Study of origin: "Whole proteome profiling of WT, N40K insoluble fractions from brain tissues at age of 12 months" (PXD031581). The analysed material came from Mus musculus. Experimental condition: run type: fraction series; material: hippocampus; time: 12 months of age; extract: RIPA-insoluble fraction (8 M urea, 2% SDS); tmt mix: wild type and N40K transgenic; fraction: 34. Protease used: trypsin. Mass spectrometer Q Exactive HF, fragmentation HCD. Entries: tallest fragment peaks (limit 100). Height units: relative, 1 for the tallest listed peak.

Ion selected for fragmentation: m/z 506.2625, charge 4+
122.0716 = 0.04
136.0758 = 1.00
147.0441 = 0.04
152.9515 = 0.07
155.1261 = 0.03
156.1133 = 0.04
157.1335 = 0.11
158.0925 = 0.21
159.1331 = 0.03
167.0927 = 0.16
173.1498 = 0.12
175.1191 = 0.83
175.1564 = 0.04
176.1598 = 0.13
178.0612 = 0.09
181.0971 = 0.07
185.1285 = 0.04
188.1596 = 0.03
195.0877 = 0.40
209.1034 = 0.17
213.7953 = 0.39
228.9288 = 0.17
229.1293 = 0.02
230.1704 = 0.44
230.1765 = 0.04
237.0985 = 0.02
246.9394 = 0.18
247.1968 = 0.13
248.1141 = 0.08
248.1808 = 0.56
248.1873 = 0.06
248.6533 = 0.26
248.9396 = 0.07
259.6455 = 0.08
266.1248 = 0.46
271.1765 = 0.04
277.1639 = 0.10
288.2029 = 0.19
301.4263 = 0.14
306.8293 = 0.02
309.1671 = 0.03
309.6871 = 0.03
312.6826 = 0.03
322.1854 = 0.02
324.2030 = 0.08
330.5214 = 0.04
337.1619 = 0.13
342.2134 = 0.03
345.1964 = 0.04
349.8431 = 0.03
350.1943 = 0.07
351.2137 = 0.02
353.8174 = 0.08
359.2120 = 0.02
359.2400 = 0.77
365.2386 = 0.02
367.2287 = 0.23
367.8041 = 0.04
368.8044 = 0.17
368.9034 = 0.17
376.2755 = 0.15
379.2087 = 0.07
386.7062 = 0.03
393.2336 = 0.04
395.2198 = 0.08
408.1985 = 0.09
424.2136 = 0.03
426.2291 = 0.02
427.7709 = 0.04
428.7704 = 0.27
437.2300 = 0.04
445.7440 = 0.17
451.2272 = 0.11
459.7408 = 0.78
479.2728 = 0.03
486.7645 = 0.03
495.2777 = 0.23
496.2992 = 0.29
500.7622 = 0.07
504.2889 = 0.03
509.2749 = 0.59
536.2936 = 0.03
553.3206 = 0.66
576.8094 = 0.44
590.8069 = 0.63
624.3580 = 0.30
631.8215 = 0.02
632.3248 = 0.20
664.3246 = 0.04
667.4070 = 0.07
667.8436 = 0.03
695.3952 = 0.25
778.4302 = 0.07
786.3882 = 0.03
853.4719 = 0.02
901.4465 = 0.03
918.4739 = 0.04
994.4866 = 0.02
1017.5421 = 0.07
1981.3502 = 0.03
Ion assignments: 136.0758 immonium Y | 175.1191 y1 | 459.7408 b5^2 | 359.2400 y3 | 553.3206 y5 | 590.8069 b7^2 | 509.2749 b6^2 | 266.1248 internal AGH | 230.1704 intact tag | 195.0877 internal GH | 624.3580 y6 | 496.2992 y4 | 248.6533 y4^2 | 695.3952 y7 | 367.2287 b1 | 158.0925 y1-NH3 | 288.2029 y2 | 209.1034 internal HA | 167.0927 internal GH-CO | 337.1619 internal AAGH | 157.1335 internal AL-CO | 451.2272 b5-NH3^2 | 277.1639 y5^2 | 395.2198 b4^2 | 1017.5421 b6 | 500.7622 b6-NH3^2 | 778.4302 y8-CH4SO | 379.2087 internal GHAL | 664.3246 b8^2 | 185.1285 internal AL | 918.4739 b5 | 271.1765 y2-NH3 | 312.6826 y6^2 | 386.7062 b4-NH3^2 | 901.4465 b5-NH3 | 479.2728 y4-NH3 | 342.2134 y3-NH3 | 536.2936 y5-NH3 | 504.2889 b2 | 322.1854 b3-NH3^2 | 306.8293 b5^3
Proposed peptide: (tmt)-HHREEVYM(ox)AAGHALR (0.99)
Elemental formula: C84[13C]4H137N28[15N]O24S
Monoisotopic mass: 2021.0217 Da
Precursor mass error: -0.4 ppm
Explained intensity: 64%
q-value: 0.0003